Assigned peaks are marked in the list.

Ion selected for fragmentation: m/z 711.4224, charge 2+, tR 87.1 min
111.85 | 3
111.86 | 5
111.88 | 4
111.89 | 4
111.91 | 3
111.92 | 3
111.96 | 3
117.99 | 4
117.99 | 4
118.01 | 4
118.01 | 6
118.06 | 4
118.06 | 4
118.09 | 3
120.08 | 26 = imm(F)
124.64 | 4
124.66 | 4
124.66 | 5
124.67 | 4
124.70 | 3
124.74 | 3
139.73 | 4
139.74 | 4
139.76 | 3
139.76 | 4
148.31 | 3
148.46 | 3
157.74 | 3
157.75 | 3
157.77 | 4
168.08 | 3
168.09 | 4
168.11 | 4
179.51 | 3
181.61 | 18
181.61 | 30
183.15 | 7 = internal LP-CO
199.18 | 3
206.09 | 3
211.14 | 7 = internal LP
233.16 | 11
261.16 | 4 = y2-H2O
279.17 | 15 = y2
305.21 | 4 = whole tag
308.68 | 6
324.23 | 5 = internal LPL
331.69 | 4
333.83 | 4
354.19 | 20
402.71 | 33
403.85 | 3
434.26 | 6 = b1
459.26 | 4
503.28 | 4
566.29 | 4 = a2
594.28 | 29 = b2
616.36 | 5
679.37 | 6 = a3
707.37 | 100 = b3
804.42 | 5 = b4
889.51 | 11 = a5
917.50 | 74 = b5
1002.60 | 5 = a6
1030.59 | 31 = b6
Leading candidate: (+304.21)-EC(+57.02)LPLIIFL
How sure: very strong
PTMs: a TMTpro tag on the N-terminus and carbamidomethylation on C2 | Calculated monoisotopic mass: 1420.8325 Da | Matched intensity: 56% | Bond coverage: 7 of 8 | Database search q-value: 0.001 | Protein match: Small ribosomal subunit protein eS4, X isoform (RPS4X, P62701) | Position in protein: 40-48 | Observed mass: 1420.830 Da | Peptide ends: one end was not made by the enzyme | Order taken from the database: F8-L9

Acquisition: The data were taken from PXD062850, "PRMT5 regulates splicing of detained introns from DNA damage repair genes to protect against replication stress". Organism of origin: Homo sapiens. The study asks why Merkel cell carcinoma cells are sensitive to PRMT5 inhibition. Cells were treated with a PRMT5 inhibitor for 4, 8 or 12 days and profiled by multiplexed TMT proteomics, alongside CRISPR screening and transcriptome analysis of detained intron splicing. The sample: material: Merkel cell carcinoma cells. Digestion protease: trypsin. MS/MS on Orbitrap Eclipse, fragmentation by HCD.